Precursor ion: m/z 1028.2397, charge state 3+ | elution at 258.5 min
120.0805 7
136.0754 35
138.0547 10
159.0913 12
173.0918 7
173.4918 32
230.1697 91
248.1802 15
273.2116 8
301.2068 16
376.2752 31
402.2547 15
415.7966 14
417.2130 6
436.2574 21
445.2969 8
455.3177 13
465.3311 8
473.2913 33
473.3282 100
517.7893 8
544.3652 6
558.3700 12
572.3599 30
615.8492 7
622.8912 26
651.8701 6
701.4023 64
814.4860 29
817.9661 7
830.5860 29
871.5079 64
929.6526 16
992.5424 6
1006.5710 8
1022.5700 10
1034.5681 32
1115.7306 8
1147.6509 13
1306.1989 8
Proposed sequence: [TMT6plex]-ATAVELGYLTAEQFDEWVK[TMT6plex]PK[TMT6plex]
ID confidence: 0.99
Precursor mass error: -0.7 ppm
Intensity explained: 86%
Backbone bonds with an ion: 16 of 20
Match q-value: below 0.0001
Measured neutral mass: 3081.697 Da
Stretches of unproven order: T10-E12, Q13-D15
Interpreted peaks: 473.3282 -> y2 | 230.1697 -> whole tag | 701.4023 -> b5 | 871.5079 -> b7 | 136.0754 -> imm. Y | 473.2913 -> b3 | 1034.5681 -> b8 | 376.2752 -> y1 | 572.3599 -> b4 | 814.4860 -> b6 | 830.5860 -> y3 | 622.8912 -> y6^2 | 301.2068 -> b1 | 929.6526 -> y4 | 402.2547 -> b2 | 415.7966 -> y3^2 | 455.3177 -> y2-H2O | 1147.6509 -> b9 | 558.3700 -> y5^2 | 159.0913 -> imm. W | 1022.5700 -> precursor-NH3^3 | 445.2969 -> a3 | 1006.5710 -> a8 | 273.2116 -> a1 | 1115.7306 -> y5 | 465.3311 -> y4^2 | 120.0805 -> imm. F | 173.0918 -> int. TA | 817.9661 -> y9^2 | 544.3652 -> a4

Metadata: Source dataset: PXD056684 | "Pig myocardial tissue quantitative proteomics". Sample organism: Sus scrofa domesticus. Sample conditions: strain: Large White; material: myocardial tissue. Enzyme: trypsin. The measurements used Orbitrap Fusion as the mass spectrometer and HCD for fragmentation.